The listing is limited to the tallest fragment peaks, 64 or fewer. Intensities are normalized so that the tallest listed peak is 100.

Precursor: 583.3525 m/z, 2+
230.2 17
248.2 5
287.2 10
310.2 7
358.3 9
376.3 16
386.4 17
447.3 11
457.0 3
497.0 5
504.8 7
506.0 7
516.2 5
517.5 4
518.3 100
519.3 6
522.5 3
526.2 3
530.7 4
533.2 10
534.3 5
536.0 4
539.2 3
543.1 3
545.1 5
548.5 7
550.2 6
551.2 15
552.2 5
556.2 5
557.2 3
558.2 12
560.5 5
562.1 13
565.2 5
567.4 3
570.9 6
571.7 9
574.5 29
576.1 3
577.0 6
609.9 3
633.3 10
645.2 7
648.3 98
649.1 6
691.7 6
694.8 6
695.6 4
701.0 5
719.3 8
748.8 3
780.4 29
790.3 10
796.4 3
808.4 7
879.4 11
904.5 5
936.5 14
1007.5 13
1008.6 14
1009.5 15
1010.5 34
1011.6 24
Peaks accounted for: 376.3 = y1; 447.3 = y2; 518.3 = y3; 633.3 = y4; 780.4 = y5; 879.4 = y6; 287.2 = b1; 386.4 = b2; 533.2 = b3; 648.3 = b4; 719.3 = b5; 790.3 = b6; 358.3 = a2 or y1-18; 574.5 = precursor-18^2; 519.3 = y3 13C; 534.3 = b3 13C; 649.1 = b4 13C
ID: [TMT6plex]-GVFDAAK[TMT6plex] [99%]
Elemental formula: C48[13C]8H90N10[15N]2O14; Calculated monoisotopic mass: 1164.6909 Da; Explained intensity: 53%; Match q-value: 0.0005; Organism: Paratrimastix pyriformis; Neutral mass: 1164.690 Da; Stretches of unproven order: none

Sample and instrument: organism=Paratrimastix pyriformis. Sample conditions: material: cells; tmt channels: differential centrifugation subcellular fractions (LOPIT). For digestion, trypsin was used. Which instrument and fragmentation? Orbitrap Fusion and CID. MS2 resolution: low (0.5 m/z tolerance).